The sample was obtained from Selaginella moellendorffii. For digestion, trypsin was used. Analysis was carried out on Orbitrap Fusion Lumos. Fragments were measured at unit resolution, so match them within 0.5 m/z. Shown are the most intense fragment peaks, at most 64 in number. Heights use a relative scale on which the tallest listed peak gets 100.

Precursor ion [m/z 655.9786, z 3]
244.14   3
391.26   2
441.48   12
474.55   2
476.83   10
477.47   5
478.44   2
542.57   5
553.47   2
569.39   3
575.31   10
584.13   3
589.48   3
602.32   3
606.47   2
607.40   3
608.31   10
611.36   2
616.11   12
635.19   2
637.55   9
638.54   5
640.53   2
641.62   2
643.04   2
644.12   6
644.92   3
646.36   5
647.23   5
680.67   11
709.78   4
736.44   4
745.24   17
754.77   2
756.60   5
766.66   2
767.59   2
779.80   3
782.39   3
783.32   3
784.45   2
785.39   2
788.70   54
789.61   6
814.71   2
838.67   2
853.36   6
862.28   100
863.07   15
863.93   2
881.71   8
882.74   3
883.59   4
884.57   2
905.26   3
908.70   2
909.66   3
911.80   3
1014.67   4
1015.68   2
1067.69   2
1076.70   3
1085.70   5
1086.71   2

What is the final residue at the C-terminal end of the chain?
Arginine [R].

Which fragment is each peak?
637.55 -> y5, 881.71 -> y7, 441.48 -> y7^2, 476.83 -> y8^2, 542.57 -> y9^2, 616.11 -> y10^2, 680.67 -> y11^2, 745.24 -> y12^2, 788.70 -> y13^2, 862.28 -> y14^2, 575.31 -> y14^3, 911.80 -> y15^2, 608.31 -> y15^3, 883.59 -> b8, 1014.67 -> b9, 1085.70 -> b10, 766.66 -> y6-H2O, 767.59 -> y6-NH3, 589.48 -> b6-H2O, 882.74 -> y7+i, 884.57 -> b8+i, 1015.68 -> b9+i, 1086.71 -> b10+i

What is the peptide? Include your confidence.
SGVFSEEFMAPFPHVER (99%)

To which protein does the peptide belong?
Uncharacterized protein (SELMODRAFT_156635, D8SMA1), residues 173 to 189 (shared; other genes: 1).

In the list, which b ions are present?
b8, b9 and b10.

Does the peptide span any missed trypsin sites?
There are none.